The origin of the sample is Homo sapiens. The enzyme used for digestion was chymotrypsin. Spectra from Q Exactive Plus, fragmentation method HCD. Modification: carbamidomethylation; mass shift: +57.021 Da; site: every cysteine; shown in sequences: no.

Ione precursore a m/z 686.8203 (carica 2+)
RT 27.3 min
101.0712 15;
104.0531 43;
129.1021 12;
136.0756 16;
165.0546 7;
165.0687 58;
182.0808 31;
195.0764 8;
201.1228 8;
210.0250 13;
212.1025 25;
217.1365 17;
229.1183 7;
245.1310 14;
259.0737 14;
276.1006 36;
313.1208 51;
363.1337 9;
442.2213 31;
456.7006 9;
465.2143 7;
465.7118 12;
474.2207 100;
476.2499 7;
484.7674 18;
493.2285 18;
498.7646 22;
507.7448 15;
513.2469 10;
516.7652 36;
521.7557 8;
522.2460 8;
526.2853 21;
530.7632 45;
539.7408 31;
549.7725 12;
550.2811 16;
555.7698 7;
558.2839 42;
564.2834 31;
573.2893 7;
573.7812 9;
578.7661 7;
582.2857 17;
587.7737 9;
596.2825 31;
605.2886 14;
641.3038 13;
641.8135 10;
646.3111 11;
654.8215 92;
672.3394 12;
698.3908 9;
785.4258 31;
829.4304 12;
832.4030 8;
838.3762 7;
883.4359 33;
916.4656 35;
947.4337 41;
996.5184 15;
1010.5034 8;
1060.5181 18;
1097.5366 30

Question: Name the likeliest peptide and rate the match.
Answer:
1. M(+15.99)QSGRKGADIMY	99%

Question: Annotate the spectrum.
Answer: 182.0808 y1, 313.1208 y2, 1010.5034 y9, 1097.5366 y10, 276.1006 b2, 363.1337 b3, 832.4030 b8, 947.4337 b9, 474.2207 b9 2+, 1060.5181 b10, 530.7632 b10 2+, 596.2825 b11 2+, 212.1025 b2-CH4SO, 259.0737 b2-NH3, 883.4359 b9-CH4SO, 465.2143 b9-H2O 2+, 465.7118 b9-NH3 2+, 996.5184 b10-CH4SO, 521.7557 b10-H2O 2+, 522.2460 b10-NH3 2+, 587.7737 b11-NH3 2+, 654.8215 p-CH4SO 2+, 101.0712 imm. Q, 104.0531 imm. M, 136.0756 imm. Y

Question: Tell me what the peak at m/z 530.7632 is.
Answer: The peak at m/z 530.7632 is assigned to b10 2+, which represents the first 10 residues (MQSGRKGADI), charge 2+.

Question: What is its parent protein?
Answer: ADP/ATP translocase 1 (SLC25A4, P12235), residues 240 to 251 (shared; other genes: 1).

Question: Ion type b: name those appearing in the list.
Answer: b2, b3, b8, b9, b10 and b11.